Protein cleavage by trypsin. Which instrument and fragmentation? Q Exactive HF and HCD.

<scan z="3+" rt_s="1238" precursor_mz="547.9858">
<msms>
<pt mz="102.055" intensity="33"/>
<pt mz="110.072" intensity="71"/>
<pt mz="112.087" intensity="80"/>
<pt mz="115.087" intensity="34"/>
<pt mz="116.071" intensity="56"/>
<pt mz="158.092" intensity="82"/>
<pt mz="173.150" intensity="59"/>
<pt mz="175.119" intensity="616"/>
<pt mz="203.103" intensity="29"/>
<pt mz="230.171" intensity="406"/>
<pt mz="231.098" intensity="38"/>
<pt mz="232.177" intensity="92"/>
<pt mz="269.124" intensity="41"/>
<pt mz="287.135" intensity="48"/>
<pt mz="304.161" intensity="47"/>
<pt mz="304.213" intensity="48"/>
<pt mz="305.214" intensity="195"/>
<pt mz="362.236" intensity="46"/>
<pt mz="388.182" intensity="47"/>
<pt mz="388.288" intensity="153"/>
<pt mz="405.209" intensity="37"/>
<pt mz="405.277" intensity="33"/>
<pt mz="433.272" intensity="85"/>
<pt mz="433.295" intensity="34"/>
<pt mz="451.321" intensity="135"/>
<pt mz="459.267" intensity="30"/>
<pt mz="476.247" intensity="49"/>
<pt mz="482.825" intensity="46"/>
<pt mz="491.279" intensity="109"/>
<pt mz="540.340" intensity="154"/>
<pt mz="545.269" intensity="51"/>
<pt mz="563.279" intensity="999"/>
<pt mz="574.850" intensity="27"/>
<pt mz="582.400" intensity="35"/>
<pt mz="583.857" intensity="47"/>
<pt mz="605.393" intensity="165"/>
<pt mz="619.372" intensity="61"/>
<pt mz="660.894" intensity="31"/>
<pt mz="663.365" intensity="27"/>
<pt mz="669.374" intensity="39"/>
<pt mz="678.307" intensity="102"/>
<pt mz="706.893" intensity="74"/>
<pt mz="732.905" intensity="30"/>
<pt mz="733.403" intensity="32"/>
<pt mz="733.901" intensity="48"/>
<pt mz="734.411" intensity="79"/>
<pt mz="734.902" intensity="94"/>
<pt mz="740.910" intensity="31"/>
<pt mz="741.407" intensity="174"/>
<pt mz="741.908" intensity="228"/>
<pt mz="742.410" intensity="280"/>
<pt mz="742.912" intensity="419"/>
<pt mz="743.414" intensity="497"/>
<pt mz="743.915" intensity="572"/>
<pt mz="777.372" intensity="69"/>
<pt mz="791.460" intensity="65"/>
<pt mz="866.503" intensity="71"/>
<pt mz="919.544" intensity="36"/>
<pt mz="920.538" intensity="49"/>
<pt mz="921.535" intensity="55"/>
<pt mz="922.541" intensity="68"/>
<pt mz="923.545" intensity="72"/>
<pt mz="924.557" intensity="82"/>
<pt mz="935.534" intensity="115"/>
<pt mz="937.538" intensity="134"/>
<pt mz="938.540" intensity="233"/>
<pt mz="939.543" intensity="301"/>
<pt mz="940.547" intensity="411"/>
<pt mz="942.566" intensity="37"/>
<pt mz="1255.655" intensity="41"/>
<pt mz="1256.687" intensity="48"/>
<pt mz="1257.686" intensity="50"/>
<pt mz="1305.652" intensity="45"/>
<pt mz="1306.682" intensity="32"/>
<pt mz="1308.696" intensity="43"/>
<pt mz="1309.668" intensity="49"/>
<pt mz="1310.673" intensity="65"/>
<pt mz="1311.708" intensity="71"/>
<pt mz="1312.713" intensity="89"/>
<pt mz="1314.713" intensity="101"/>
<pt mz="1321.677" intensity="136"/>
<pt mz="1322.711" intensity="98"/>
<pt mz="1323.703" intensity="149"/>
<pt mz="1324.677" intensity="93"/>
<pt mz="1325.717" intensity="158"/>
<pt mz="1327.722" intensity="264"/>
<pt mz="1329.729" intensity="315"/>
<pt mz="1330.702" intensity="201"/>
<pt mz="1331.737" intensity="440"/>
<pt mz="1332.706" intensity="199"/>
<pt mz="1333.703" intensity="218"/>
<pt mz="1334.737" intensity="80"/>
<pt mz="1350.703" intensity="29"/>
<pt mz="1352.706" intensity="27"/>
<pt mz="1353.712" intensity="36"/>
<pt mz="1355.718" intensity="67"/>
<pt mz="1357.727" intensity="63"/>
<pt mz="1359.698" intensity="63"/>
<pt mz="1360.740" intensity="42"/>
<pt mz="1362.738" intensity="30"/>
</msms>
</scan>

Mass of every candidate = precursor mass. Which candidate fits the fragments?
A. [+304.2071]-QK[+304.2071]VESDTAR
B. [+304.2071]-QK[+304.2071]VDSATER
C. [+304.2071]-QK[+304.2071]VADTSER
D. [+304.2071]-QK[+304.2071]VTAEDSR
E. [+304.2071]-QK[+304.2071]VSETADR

B, that is, [+304.2071]-QK[+304.2071]VDSATER.

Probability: 99%
Ions assigned: y1 = 175.119, y2 = 304.161, y3 = 405.209, y4 = 476.247, y5 = 563.279, y6 = 678.307, y7 = 777.372, b1 = 433.272, b2++ = 433.295, b3++ = 482.825, b4++ = 540.340, b5++ = 583.857, b6++ = 619.372, b8++ = 734.411, y1-NH3 = 158.092, y2-NH3 = 287.135, y3-NH3 = 388.182, y5-H2O = 545.269, b5-H2O++ = 574.850, b7-H2O++ = 660.894, a1 = 405.277, E immonium = 102.055, R-NH3 immonium = 112.087, whole tag = 305.214